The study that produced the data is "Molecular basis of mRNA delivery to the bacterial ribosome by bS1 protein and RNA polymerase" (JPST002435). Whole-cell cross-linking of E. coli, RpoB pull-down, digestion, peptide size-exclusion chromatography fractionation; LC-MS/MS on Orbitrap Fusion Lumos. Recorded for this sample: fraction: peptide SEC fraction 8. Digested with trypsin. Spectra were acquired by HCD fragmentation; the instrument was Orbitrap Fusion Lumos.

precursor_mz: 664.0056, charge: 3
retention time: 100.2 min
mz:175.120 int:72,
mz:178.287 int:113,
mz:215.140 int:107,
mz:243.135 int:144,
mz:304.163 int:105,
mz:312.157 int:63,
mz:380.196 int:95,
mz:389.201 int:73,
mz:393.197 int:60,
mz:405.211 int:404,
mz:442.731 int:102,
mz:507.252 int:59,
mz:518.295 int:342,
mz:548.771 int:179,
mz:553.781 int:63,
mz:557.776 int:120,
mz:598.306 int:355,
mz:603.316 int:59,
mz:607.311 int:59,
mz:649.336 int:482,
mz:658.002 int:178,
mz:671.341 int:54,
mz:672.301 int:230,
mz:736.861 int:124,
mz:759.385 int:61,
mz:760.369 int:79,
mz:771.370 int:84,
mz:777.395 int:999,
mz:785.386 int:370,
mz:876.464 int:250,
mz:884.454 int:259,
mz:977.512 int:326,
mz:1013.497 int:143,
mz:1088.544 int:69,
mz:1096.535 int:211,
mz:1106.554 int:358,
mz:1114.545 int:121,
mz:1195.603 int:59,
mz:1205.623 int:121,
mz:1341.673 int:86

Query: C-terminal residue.
The residue is arginine (R).

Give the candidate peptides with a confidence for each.
IEGGEWLVETVQMLTER
Confidence in the match: 99%

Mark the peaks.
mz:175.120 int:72 y1,
mz:178.287 int:113 ?,
mz:215.140 int:107 a2,
mz:243.135 int:144 b2,
mz:304.163 int:105 y2,
mz:312.157 int:63 ?,
mz:380.196 int:95 y6-H2O++,
mz:389.201 int:73 y6++,
mz:393.197 int:60 ?,
mz:405.211 int:404 y3,
mz:442.731 int:102 ?,
mz:507.252 int:59 ?,
mz:518.295 int:342 y4,
mz:548.771 int:179 ?,
mz:553.781 int:63 y9++,
mz:557.776 int:120 ?,
mz:598.306 int:355 ?,
mz:603.316 int:59 y10++,
mz:607.311 int:59 ?,
mz:649.336 int:482 y5,
mz:658.002 int:178 precursor-H2O+++,
mz:671.341 int:54 ?,
mz:672.301 int:230 b6,
mz:736.861 int:124 ?,
mz:759.385 int:61 y6-H2O,
mz:760.369 int:79 y6-NH3,
mz:771.370 int:84 ?,
mz:777.395 int:999 y6,
mz:785.386 int:370 b7,
mz:876.464 int:250 y7,
mz:884.454 int:259 b8,
mz:977.512 int:326 y8,
mz:1013.497 int:143 b9,
mz:1088.544 int:69 y9-H2O,
mz:1096.535 int:211 b10-H2O,
mz:1106.554 int:358 y9,
mz:1114.545 int:121 b10,
mz:1195.603 int:59 b11-H2O,
mz:1205.623 int:121 y10,
mz:1341.673 int:86 b12

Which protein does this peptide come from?
3-methyl-2-oxobutanoate hydroxymethyltransferase (panB, P31057), residues 113 to 129.

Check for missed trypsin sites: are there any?
Missed sites: 0.

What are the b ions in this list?
b2, b6, b7, b8, b9, b10 and b12.